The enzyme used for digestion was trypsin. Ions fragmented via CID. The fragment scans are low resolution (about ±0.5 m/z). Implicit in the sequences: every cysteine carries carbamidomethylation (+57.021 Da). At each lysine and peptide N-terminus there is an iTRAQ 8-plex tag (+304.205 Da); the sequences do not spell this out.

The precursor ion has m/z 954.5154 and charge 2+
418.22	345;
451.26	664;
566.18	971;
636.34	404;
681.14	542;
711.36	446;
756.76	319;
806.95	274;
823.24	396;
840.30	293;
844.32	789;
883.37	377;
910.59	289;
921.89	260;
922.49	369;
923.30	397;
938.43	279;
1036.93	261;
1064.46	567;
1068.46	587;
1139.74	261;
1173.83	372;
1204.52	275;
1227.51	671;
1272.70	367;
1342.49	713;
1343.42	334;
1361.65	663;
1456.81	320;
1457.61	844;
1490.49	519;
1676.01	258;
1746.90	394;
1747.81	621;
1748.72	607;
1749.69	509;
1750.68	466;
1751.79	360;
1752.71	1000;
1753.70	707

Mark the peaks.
{"y1": 451.26, "y2": 566.18, "y3": 681.14, "y4": 844.32, "y8": 1361.65, "y9": 1490.49, "b1": 418.22, "b4": 823.24, "b6": 1064.46, "b7": 1227.51, "b8": 1342.49, "b9": 1457.61, "b8 isotope": 1343.42}

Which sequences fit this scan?
LEFEQLYDDK (99%)